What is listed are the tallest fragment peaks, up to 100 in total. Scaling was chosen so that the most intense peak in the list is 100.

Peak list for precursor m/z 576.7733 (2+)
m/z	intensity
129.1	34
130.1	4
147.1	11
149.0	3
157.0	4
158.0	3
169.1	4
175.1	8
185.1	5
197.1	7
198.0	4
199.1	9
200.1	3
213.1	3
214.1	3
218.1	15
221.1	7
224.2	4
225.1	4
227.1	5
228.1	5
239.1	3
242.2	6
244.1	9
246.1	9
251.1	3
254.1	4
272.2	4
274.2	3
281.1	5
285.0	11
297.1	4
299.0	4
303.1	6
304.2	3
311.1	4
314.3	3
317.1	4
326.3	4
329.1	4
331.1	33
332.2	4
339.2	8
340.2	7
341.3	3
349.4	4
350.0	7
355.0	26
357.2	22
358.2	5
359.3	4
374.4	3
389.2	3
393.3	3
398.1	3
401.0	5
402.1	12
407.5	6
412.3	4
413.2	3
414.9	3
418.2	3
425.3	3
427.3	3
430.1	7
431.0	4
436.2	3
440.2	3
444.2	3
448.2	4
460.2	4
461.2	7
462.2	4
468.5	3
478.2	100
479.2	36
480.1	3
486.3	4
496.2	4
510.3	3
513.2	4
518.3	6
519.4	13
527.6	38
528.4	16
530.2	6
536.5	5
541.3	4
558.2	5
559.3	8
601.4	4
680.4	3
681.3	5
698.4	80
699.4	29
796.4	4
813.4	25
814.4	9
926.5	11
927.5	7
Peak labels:
175.1	y(1)
224.2	b(2)-H2O
242.2	b(2)
244.1	y(2)-H3PO4
339.2	b(3)-H2O
357.2	b(3)
358.2	b(3) isotope
402.1	y(4)-H3PO4
436.2	b(4)-H2O
527.6	parent-H3PO4++
530.2	y(5)-H3PO4
601.4	y(6)-H3PO4
681.3	y(6)-H2O
698.4	y(7)-H3PO4
796.4	y(7)
813.4	y(8)-H3PO4
814.4	y(8)-H3PO4 isotope
926.5	y(9)-H3PO4
927.5	y(9)-H3PO4 isotope
First choice: KLDPAQSAS[+79.9663]R
Probability correct: 0.85
Competing matches: KLDPAQS[+79.9663]ASR 0.15
The site of the modification is ambiguous.
PTMs: phosphorylation on S9 | Theoretical neutral mass: 1151.5336 Da | Precursor mass error: -1.3 ppm | Intensity explained: 30% | Source protein: Spectrin alpha chain, non-erythrocytic 1 (Sptan1, P16546) | Species: Mus musculus | Residues whose order the peaks leave open: K1-L2, P4-S9

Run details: Derived from Mus musculus. Source instrument: Orbitrap Fusion Lumos. Fragment masses are of low resolution, good to about 0.5 m/z.